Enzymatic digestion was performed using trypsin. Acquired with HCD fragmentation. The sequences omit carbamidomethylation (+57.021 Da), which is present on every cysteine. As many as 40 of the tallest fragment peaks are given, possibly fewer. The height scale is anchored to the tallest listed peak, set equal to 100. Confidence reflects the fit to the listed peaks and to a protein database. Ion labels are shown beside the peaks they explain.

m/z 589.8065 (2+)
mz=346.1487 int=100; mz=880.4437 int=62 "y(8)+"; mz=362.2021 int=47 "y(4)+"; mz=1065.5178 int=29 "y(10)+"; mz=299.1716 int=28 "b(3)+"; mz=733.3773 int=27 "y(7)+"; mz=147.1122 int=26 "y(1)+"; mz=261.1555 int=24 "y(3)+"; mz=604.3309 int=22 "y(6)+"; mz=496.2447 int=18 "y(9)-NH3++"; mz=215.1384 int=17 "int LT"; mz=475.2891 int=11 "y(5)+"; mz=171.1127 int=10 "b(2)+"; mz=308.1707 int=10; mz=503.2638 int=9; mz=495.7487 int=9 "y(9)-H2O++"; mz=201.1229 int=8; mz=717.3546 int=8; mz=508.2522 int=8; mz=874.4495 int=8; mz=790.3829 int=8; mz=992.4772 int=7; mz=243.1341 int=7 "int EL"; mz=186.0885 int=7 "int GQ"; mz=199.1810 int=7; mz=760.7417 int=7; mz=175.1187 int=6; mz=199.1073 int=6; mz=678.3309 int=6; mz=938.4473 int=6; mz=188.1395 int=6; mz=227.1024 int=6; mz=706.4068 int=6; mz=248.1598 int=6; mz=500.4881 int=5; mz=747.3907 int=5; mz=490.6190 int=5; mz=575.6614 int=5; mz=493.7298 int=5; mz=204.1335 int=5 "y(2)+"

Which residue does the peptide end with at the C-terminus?
Lysine (K).

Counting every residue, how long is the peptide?
11 residues in total.

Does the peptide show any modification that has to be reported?
Modifications to report: none.

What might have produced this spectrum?
LGQFEELTGGK (high, 99%)